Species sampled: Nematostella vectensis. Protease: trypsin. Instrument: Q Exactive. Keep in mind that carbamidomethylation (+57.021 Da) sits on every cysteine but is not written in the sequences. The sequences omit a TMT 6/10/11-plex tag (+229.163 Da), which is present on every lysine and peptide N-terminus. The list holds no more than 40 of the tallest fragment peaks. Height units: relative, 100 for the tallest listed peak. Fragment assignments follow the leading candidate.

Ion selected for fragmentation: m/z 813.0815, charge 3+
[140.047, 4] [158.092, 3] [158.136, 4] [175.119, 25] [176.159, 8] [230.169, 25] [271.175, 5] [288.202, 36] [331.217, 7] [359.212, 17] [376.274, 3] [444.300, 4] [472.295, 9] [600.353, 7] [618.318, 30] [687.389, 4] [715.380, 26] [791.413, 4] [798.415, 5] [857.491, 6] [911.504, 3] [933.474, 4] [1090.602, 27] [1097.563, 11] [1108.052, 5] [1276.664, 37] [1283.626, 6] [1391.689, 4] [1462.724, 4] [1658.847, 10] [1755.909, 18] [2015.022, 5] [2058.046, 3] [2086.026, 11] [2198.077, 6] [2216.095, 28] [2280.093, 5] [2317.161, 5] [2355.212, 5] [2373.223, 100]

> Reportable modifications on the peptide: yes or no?
Yes, namely oxidation on M5.

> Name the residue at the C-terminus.
The residue is arginine (R).

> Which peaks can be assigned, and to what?
y1-NH3 = 158.092; y1 = 175.119; intact tag = 230.169; y2-NH3 = 271.175; y2 = 288.202; a1 = 331.217; b1 = 359.212; a2 = 444.300; b2 = 472.295; b3 = 600.353; y6 = 618.318; a4 = 687.389; b4 = 715.380; b5-CH4SO = 798.415; b6-CH4SO = 911.504; y8 = 1090.602; b8-CH4SO = 1097.563; y10 = 1276.664; b10-CH4SO = 1283.626; y11 = 1391.689; y12 = 1462.724; y14-CH4SO = 1658.847; b12-CH4SO = 1755.909; y17-CH4SO = 2015.022; b16-CH4SO = 2086.026

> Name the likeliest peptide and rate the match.
EIQDM(ox)IADADKDGSGEIR - 99%

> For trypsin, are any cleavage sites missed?
No cut occurred after K11, so the count is 1.

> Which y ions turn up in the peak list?
y1, y2, y6, y8, y10, y11 and y12.

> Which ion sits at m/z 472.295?
m/z 472.295 is assigned as b2, that is, the first 2 residues (EI), charge 1+.

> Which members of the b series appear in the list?
b1, b2, b3 and b4.